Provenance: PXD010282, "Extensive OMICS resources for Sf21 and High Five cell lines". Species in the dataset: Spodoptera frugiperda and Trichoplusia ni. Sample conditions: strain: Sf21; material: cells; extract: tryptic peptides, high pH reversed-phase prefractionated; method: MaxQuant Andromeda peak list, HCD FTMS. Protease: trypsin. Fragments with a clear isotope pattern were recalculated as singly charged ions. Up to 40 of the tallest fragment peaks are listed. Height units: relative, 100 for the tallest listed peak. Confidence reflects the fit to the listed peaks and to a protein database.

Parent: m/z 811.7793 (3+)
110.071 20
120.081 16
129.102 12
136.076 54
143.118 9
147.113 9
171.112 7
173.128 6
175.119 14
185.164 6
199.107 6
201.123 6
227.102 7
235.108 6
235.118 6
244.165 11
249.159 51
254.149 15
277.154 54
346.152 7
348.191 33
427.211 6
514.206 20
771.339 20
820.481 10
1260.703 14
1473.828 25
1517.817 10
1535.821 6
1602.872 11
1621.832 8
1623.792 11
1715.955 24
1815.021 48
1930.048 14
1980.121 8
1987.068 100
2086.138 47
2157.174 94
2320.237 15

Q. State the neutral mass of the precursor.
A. 2432.316 Da, obtained as 3 × (m/z − 1.00728).

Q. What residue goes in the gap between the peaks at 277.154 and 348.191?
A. They sit 71.037 apart, and that matches alanine (A) (residue mass 71.037).

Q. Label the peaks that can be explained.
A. y1 (175.119) | y8 (820.481) | y12 (1260.703) | y14 (1473.828) | y15 (1602.872) | y16 (1715.955) | y17 (1815.021) | y18 (1930.048) | y19 (1987.068) | y20 (2086.138) | y21 (2157.174) | y22 (2320.237) | b2 (277.154) | b3 (348.191) | a2 (249.159) | internal AV-CO (143.118) | internal AV (171.112) | internal TP (199.107) | internal PE (227.102) | internal YA (235.108) | immonium H (110.071) | immonium Y (136.076)

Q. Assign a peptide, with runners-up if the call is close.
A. IYAVGDVLEGRPELTPVAIHAGR [0.99]

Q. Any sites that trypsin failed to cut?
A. Missed cleavages: none.